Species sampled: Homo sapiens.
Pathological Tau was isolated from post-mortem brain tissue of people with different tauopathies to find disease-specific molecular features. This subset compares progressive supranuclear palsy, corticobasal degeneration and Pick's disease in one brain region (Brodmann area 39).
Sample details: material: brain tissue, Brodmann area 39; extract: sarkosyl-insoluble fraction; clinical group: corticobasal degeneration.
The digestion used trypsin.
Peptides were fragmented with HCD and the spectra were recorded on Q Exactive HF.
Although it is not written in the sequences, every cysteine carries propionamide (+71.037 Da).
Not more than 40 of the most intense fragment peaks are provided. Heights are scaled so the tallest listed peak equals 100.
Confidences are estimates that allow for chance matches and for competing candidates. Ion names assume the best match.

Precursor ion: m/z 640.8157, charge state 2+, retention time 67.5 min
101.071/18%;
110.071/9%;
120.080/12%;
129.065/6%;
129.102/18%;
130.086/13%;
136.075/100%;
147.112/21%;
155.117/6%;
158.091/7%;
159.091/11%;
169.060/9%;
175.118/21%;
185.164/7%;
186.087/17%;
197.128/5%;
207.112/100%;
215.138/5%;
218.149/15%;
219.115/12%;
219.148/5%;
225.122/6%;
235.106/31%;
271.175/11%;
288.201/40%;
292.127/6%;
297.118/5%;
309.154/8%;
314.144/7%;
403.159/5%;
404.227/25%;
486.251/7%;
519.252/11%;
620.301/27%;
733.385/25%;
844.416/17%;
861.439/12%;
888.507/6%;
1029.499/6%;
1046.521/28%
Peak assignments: y1 = 147.112 | y2 = 218.149 | y3 = 404.227 | y4 = 519.252 | y5 = 620.301 | y6 = 733.385 | y7 = 861.439 | y9 = 1046.521 | b2 = 235.106 | b3 = 292.127 | y1-H2O = 129.102 | y1-NH3 = 130.086 | y7-NH3 = 844.416 | y8-H2O^2 = 486.251 | y9-NH3 = 1029.499 | b4-NH3 = 403.159 | a2 = 207.112 | internal-GQ-CO = 158.091 | internal-GQ = 186.087 | internal-LT-H2O = 197.128 | internal-LT = 215.138 | internal-GQQ = 314.144 | imm Q = 101.071 | imm Y = 136.075 | imm W = 159.091
Proposed peptide: AYGQQLTDWAK - high
Modified residues: none
Matched intensity: 77%
Source protein: Protein kinase C and casein kinase substrate in neurons protein 1 (PACSIN1, Q9BY11)
Taxon: Homo sapiens